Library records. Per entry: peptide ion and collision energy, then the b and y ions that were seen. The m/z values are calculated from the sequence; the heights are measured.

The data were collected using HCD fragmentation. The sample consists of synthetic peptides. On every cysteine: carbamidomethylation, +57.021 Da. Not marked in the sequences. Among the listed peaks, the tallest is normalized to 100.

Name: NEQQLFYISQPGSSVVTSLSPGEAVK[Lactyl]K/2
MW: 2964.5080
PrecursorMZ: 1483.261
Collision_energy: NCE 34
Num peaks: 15
244.093 24 b2
347.229 34 y2
372.151 21 b3
446.297 16 y3
500.210 30 b4
613.294 20 b5
760.362 17 b6
800.451 100 y7
887.483 49 y8
923.426 14 b7
1087.599 12 y10
1188.647 24 y11
1287.715 15 y12
1714.922 37 y17
1930.013 15 y19

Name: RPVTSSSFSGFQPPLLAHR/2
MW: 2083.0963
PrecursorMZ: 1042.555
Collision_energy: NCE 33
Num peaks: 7
175.119 100 y1
312.178 14 y2
383.215 16 y3
803.489 42 y7
1281.622 42 b12
1772.933 18 b17
1909.992 23 b18

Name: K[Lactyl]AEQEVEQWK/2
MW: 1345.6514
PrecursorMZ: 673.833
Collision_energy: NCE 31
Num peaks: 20
147.113 43 y1
272.160 100 b2
333.192 60 y2
379.190 1 b6²⁺
401.203 69 b3
461.251 27 y3
473.735 1 y7²⁺
529.262 18 b4
573.775 1 y9²⁺
590.293 47 y4
658.304 15 b5
689.362 42 y5
757.373 11 b6
818.404 43 y6
886.415 4 b7
946.463 34 y7
1014.474 4 b8
1075.505 100 y8
1146.543 65 y9
1200.553 3 b9

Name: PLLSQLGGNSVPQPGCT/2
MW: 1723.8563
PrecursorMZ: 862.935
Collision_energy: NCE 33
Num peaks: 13
211.144 9 b2
280.096 20 y2
324.228 5 b3
337.118 4 y3
411.260 3 b4
434.170 100 y4
539.319 6 b5
652.403 10 b6
659.282 22 y6
880.489 5 b9
967.521 6 b10
1066.589 3 b11
1291.700 5 b13

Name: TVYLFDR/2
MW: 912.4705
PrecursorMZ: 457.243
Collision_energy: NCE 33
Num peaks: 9
175.119 31 y1
201.123 19 b2
290.146 3 y2
357.184 1 y5²⁺
364.187 2 b3
437.214 22 y3
550.298 25 y4
713.362 100 y5
812.430 3 y6

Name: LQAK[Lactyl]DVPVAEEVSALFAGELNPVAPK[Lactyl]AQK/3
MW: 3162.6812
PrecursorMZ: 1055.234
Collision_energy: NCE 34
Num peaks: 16
147.113 17 y1
242.150 15 b2
313.187 12 b3
346.208 18 y3
562.303 14 b10²⁺
628.330 11 b5
643.377 100 y5
676.359 14 b12²⁺
714.414 32 y6
727.398 47 b6
910.536 54 y8
923.520 17 b8
994.557 18 b9
1024.579 23 y9
1252.642 14 b11
1323.727 14 y12

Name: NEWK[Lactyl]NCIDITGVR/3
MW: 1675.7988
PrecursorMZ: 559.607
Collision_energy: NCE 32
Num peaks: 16
175.119 51 y1
244.093 18 b2
273.174 1 y5²⁺
274.187 4 y2
331.209 14 y3
372.669 20 b5²⁺
430.172 15 b3
432.257 36 y4
545.341 32 y5
630.288 14 b4
660.367 100 y6
744.331 6 b5
751.851 4 b12²⁺
773.452 11 y7
1047.525 1 y9
1403.626 1 b11

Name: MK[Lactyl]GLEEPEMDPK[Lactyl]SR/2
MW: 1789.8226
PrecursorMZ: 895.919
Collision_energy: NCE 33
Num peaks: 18
175.119 8 y1
262.151 4 y2
332.164 25 b2
389.185 39 b3
462.267 1 y3
502.269 5 b4
516.245 3 y8²⁺
559.320 100 y4
631.312 2 b5
674.347 6 y5
760.355 4 b6
805.387 6 y6
934.430 4 y7
1031.483 72 y8
1160.525 20 y9
1289.568 20 y10
1402.652 5 y11
1459.673 28 y12

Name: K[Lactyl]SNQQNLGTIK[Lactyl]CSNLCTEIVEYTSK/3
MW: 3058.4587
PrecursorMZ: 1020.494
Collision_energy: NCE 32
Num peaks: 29
147.113 39 y1
234.145 20 y2
288.155 8 b2
335.193 56 y3
386.683 12 b6²⁺
420.229 7 y7²⁺
443.225 32 b7²⁺
498.256 100 y4
627.298 66 y5
658.315 24 b5
671.832 7 y11²⁺
726.367 97 y6
728.853 35 y12²⁺
772.358 36 b6
839.451 50 y7
885.442 23 b7
915.954 24 b15²⁺
952.442 11 y15²⁺
968.494 68 y8
1043.512 34 b9
1069.541 54 y9
1111.015 2 b18²⁺
1156.596 39 b10
1265.612 5 y21²⁺
1329.641 3 y22²⁺
1342.656 25 y11
1356.712 11 b11
1457.184 9 b24²⁺
1717.817 5 b14

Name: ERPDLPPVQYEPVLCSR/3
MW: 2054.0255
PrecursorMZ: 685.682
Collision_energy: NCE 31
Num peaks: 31
175.119 30 y1
262.151 6 y2
268.136 4 y4²⁺
286.151 14 b2
306.161 2 b5²⁺
354.687 46 b6²⁺
366.197 30 y6²⁺
403.214 32 b7²⁺
422.182 8 y3
452.748 2 b8²⁺
498.231 26 b4
516.777 15 b9²⁺
535.266 20 y4
611.315 71 b5
634.334 7 y5
662.830 1 b11²⁺
674.340 5 y11²⁺
708.367 6 b6
711.357 1 b12²⁺
722.866 5 y12²⁺
731.387 100 y6
817.433 2 b14²⁺
860.429 23 y7
897.448 1 b15²⁺
904.489 22 b8
1023.493 27 y8
1032.547 13 b9
1151.551 9 y9
1250.620 3 y10
1324.653 4 b11
1347.673 1 y11

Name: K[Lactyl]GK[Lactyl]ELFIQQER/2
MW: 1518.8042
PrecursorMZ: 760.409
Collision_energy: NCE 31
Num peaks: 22
175.119 34 y1
258.145 28 b2
304.162 15 y2
337.185 1 y5²⁺
410.719 1 y6²⁺
424.232 1 b6²⁺
432.220 29 y3
458.261 100 b3
560.279 68 y4
587.304 36 b4
631.841 4 y9²⁺
673.354 54 b10²⁺
673.363 54 y5
700.388 12 b5
820.431 73 y6
847.456 9 b6
933.515 76 y7
960.540 4 b7
1062.558 68 y8
1088.599 1 b8
1262.674 18 y9
1319.695 38 y10